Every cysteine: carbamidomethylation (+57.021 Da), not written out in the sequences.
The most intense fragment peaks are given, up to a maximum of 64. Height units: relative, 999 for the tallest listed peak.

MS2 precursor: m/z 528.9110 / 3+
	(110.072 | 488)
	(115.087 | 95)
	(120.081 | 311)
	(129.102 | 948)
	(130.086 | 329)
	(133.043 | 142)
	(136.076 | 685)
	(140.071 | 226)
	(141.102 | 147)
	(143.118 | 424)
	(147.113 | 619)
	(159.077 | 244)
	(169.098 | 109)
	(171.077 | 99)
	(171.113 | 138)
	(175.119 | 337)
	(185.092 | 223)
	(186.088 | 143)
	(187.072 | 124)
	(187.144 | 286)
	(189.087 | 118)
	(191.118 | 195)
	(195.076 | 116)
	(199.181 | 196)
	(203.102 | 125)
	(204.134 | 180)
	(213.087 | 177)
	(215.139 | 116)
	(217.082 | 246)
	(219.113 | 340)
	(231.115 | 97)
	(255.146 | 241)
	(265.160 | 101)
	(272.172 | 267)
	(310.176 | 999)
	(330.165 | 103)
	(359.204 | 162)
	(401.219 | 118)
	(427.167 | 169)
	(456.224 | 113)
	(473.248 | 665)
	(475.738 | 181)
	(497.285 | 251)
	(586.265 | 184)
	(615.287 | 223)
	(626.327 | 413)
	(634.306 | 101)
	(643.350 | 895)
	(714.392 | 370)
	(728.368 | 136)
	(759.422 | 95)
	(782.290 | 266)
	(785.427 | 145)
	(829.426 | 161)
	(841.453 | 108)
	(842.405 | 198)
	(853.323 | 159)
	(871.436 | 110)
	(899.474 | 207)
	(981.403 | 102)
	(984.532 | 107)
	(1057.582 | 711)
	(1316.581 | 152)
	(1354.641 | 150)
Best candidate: ETSACHNAAGLNSPR - 99%
Monoisotopic mass: 1583.7111 Da; Precursor error: +0.1 ppm; Explained intensity: 34%; Taxon: Mus musculus
Matched peaks:
	(110.072 | 488) = H immonium
	(115.087 | 95) = n/a
	(120.081 | 311) = n/a
	(129.102 | 948) = n/a
	(130.086 | 329) = n/a
	(133.043 | 142) = C(cam) immonium
	(136.076 | 685) = n/a
	(140.071 | 226) = n/a
	(141.102 | 147) = n/a
	(143.118 | 424) = n/a
	(147.113 | 619) = n/a
	(159.077 | 244) = n/a
	(169.098 | 109) = n/a
	(171.077 | 99) = n/a
	(171.113 | 138) = n/a
	(175.119 | 337) = y1
	(185.092 | 223) = n/a
	(186.088 | 143) = n/a
	(187.072 | 124) = n/a
	(187.144 | 286) = n/a
	(189.087 | 118) = n/a
	(191.118 | 195) = n/a
	(195.076 | 116) = n/a
	(199.181 | 196) = n/a
	(203.102 | 125) = a2
	(204.134 | 180) = n/a
	(213.087 | 177) = b2-H2O
	(215.139 | 116) = n/a
	(217.082 | 246) = n/a
	(219.113 | 340) = n/a
	(231.115 | 97) = n/a
	(255.146 | 241) = y2-NH3
	(265.160 | 101) = n/a
	(272.172 | 267) = y2
	(310.176 | 999) = n/a
	(330.165 | 103) = n/a
	(359.204 | 162) = y3
	(401.219 | 118) = n/a
	(427.167 | 169) = b8-H2O^2
	(456.224 | 113) = y4-NH3
	(473.248 | 665) = y4
	(475.738 | 181) = n/a
	(497.285 | 251) = n/a
	(586.265 | 184) = n/a
	(615.287 | 223) = n/a
	(626.327 | 413) = y6-NH3
	(634.306 | 101) = y12^2
	(643.350 | 895) = y6
	(714.392 | 370) = y7
	(728.368 | 136) = n/a
	(759.422 | 95) = n/a
	(782.290 | 266) = b7-H2O
	(785.427 | 145) = y8
	(829.426 | 161) = n/a
	(841.453 | 108) = n/a
	(842.405 | 198) = n/a
	(853.323 | 159) = b8-H2O
	(871.436 | 110) = n/a
	(899.474 | 207) = y9
	(981.403 | 102) = n/a
	(984.532 | 107) = n/a
	(1057.582 | 711) = n/a
	(1316.581 | 152) = n/a
	(1354.641 | 150) = y13

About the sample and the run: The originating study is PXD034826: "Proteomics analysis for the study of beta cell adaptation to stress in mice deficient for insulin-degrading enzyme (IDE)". The material is from Mus musculus. Sample details: strain: NOD; material: pancreatic islets. Protease: trypsin. Acquisition was done on timsTOF. Charge deconvolution was applied to those fragments whose charge was readable.